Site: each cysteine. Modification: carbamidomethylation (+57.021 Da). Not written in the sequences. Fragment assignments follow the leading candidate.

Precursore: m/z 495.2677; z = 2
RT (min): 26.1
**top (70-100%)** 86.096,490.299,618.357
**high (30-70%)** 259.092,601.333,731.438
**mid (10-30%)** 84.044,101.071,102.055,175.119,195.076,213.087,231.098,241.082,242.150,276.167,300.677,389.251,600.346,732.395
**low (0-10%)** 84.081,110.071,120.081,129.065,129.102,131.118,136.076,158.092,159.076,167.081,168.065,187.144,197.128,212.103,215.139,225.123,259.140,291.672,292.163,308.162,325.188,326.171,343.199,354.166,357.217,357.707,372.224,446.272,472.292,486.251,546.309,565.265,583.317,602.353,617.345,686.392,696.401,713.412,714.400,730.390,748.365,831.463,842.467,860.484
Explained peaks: 175.119 y1 +R | 276.167 y2 +T | 389.251 y3 +L | 490.299 y4 +T | 618.357 y5 +Q | 731.438 y6 +I | 860.484 y7 +E | 259.092 b2 +EE | 158.092 y1-NH3 | 259.140 y2-NH3 | 372.224 y3-NH3 | 472.292 y4-H2O | 600.346 y5-H2O | 601.333 y5-NH3 | 300.677 y5-H2O++ | 357.217 y6-H2O++ | 357.707 y6-NH3++ | 842.467 y7-H2O | 241.082 b2-H2O | 354.166 b3-H2O | 102.055 a1 | 231.098 a2 | 187.144 int(TL-CO) | 197.128 int(TL-H2O) | 215.139 int(TL) | 242.150 int(IQ) | 325.188 int(IQT-H2O) | 343.199 int(IQT) | 84.044 imm E-H2O | 86.096 imm L/I | 101.071 imm Q
Candidate peptides:
* EEIQTLTR (99%)
Mods: none | Chemical formula: C41H72N12O16 | Theoretical neutral mass: 988.5189 Da | Share of listed intensity explained: 81% | Backbone bonds with an ion: 7 of 7 | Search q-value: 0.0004 | Precursor neutral mass: 988.521 Da | Order not shown by the fragments: none

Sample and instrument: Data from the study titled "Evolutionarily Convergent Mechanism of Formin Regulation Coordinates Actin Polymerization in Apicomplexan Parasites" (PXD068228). The sample originates from Toxoplasma gondii ME49. The sample: strain: ME49; extract: in-gel tryptic digest. Enzymatic digestion was performed using trypsin. Source instrument: Orbitrap Eclipse.